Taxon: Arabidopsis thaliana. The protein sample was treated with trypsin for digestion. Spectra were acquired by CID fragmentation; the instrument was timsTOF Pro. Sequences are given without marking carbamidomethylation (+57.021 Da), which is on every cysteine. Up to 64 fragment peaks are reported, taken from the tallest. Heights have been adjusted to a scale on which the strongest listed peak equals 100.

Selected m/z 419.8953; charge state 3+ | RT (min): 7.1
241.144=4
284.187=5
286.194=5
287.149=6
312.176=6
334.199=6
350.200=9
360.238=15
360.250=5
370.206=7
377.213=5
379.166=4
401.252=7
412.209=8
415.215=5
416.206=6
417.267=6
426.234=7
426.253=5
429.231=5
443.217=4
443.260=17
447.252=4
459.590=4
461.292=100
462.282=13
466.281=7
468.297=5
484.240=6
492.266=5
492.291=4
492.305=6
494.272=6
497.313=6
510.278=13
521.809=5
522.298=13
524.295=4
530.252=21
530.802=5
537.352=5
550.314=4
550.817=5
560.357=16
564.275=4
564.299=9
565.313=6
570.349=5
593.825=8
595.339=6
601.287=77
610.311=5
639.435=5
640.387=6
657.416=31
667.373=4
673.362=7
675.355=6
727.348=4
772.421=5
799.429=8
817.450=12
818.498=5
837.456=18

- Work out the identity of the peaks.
  360.238 [y3], 461.292 [y4], 560.357 [y5], 657.416 [y6], 817.450 [y7], 521.809 [y9++], 550.314 [y10++], 593.825 [y11++], 601.287 [b6], 286.194 [y2-NH3], 640.387 [y6-NH3], 799.429 [y7-H2O], 443.217 [internal-GPKC], 550.817 [y10++ iso1]

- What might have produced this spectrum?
  ASGPKCPVTGKR
Reliability: 99%
Close rivals: -

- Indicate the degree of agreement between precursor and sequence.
  Theoretical m/z 419.8959; mass error -1.5 ppm.

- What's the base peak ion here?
  The signal at m/z 461.292 is annotated y4: the last 4 residues (TGKR), charge 1+.

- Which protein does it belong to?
  Large ribosomal subunit protein eL34z (RPL34A, Q42351), residues 39 to 50; number of other genes with the same peptide: 5.